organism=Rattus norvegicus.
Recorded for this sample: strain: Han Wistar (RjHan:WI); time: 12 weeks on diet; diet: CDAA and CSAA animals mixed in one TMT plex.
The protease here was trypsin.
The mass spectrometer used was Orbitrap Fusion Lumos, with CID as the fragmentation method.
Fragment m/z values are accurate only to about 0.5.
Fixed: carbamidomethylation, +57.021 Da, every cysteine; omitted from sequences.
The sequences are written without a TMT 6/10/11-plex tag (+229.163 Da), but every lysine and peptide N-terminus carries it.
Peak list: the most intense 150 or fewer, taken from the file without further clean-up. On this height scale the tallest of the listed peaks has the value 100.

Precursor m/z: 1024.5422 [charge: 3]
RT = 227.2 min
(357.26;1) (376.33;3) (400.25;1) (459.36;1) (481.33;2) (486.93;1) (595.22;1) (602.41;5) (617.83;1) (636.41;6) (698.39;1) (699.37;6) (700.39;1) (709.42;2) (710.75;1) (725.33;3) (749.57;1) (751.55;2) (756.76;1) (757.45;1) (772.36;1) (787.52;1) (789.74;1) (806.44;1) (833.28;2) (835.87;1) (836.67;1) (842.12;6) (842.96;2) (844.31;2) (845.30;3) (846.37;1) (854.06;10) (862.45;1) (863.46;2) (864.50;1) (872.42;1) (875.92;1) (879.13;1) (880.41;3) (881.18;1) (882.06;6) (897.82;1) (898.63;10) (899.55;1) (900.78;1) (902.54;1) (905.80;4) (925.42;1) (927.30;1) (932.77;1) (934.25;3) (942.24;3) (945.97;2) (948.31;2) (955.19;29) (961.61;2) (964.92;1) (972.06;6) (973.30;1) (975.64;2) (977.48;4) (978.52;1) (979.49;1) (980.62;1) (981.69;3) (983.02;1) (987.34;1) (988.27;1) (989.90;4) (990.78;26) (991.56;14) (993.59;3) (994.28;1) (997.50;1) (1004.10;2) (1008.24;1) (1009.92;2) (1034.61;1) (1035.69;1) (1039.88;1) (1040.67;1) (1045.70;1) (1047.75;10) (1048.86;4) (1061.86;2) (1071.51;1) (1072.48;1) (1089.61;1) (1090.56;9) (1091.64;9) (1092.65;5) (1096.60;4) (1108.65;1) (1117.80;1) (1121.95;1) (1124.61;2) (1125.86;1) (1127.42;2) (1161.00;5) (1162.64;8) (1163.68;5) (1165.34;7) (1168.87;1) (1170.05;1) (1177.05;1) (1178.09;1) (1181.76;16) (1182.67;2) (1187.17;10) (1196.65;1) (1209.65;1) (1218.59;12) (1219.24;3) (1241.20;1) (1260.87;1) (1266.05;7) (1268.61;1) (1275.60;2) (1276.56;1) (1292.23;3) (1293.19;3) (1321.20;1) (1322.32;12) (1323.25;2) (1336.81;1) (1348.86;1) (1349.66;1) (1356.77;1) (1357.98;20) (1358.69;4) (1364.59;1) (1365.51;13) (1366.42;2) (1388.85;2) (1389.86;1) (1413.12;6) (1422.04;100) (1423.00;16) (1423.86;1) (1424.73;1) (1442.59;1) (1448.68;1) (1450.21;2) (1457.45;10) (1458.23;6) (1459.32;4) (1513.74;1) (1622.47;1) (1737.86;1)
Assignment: LGSPDYIDCDQEKVLEDFLK
Confidence: 0.99
Molecular formula: C129[13C]12H222N27[15N]3O43S | Bond coverage: 10 of 19 | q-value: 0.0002 | Observed mass: 3070.605 Da
Annotation:
b13(2+) 990.78
b10 or y19(2+) 1365.51
b17(2+) 1218.59
y15(2+) 1187.17
y10(2+) 854.06
b8 1090.56
y3 636.41
b5 699.37
b16(2+) 1161.00
y6 993.59
y17(2+) 1293.19
b18(2+) 1292.23
y5 880.41
y5-NH3 863.46
y4 751.55
b5 13C 700.39
y5-NH3 13C 864.50